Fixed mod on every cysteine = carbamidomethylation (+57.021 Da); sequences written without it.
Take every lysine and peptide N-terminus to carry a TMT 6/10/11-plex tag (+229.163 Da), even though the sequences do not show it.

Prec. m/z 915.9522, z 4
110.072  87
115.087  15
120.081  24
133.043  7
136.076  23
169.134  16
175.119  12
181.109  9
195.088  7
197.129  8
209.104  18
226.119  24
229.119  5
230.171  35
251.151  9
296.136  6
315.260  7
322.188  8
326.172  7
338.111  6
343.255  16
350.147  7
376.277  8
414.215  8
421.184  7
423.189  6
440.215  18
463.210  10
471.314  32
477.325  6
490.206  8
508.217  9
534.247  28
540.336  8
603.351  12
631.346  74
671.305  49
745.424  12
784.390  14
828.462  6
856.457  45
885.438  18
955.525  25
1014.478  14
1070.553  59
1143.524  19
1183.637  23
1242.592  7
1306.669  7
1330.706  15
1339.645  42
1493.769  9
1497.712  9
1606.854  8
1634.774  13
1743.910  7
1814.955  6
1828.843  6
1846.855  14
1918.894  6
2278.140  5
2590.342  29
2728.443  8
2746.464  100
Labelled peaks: 175.119 [y(1) +R], 463.210 [y(3) +CQ], 534.247 [y(4) +A], 671.305 [y(5) +H], 784.390 [y(6) +L], 885.438 [y(7) +T], 1014.478 [y(8) +E], 1143.524 [y(9) +E], 1242.592 [y(10) +V], 1339.645 [y(11) +P], 1497.712 [y(13) +GT], 1634.774 [y(14) +H], 1846.855 [y(16) +PD], 343.255 [b(1) +L], 471.314 [b(2) +Q], 631.346 [b(3) +C], 856.457 [b(5) +PQ], 955.525 [b(6) +V], 1070.553 [b(7) +D], 1183.637 [b(8) +L], 1330.706 [b(9) +F], 1493.769 [b(10) +Y], 1606.854 [b(11) +L], 1743.910 [b(12) +H], 1814.955 [b(13) +A], 1828.843 [y(16)-H2O], 315.260 [a(1)], 603.351 [a(3)], 828.462 [a(5)], 169.134 [int PV-CO], 181.109 [int HA-CO], 195.088 [int HG], 197.129 [int PV], 209.104 [int HA], 226.119 [int PQ], 229.119 [int DL], 251.151 [int LH], 296.136 [int HGT], 322.188 [int LHA], 326.172 [int PVE], 350.147 [int PDH], 414.215 [int YLH], 421.184 [int HAPD], 440.215 [int PQVD], 508.217 [int PDHGT], 110.072 [immonium H], 120.081 [immonium F], 133.043 [immonium C(cam)], 136.076 [immonium Y], 230.171 [tag ion]
Proposed sequence: LQCPQVDLFYLHAPDHGTPVEETLHACQR
Probability: 99%
Lower-ranked matches: none close
Chemical formula: C158[13C]4H247N44[15N]O48S2; Theoretical neutral mass: 3659.7816 Da; Matched intensity: 81%; Cleavages seen: 24 of 28; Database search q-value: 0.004; Source protein: Aflatoxin B1 aldehyde reductase member 2 (AKR7A2, O43488); Location: 130-158; Measured neutral mass: 3659.780 Da

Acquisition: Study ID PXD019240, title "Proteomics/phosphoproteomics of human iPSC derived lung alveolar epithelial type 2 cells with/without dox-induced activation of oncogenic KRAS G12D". The sample is from Homo sapiens. Sample details: strain: iPSC line with NKX2-1 GFP and SFTPC tdTomato reporters; material: iPSC-derived alveolar epithelial type 2 cells; genotype: doxycycline-inducible KRAS G12D in AAVS1; extract: whole proteome; tmt mix: doxycycline vs vehicle. Digested with trypsin. The data come from Q Exactive HF-X. Multiply charged fragments may be listed at their singly charged m/z, since the data were charge-deconvoluted.